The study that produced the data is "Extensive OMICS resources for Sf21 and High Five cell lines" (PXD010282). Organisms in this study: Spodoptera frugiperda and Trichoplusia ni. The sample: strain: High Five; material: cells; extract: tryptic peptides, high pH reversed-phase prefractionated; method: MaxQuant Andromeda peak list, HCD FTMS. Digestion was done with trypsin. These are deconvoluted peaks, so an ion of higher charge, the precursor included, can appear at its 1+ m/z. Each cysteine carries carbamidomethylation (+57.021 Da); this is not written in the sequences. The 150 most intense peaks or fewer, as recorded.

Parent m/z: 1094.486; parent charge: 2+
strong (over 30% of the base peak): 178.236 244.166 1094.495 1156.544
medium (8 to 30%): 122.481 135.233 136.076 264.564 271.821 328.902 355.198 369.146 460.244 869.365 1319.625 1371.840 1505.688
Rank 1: ESAQAASHSYPSWYYSEPK [0.60]
Precursor neutral mass: 2186.957 Da
Assigned peaks:
- imm Y, 136.08
- y2, 244.17
- y3-H2O, 355.20
- y4, 460.24
- b9, 869.37
- y9, 1156.54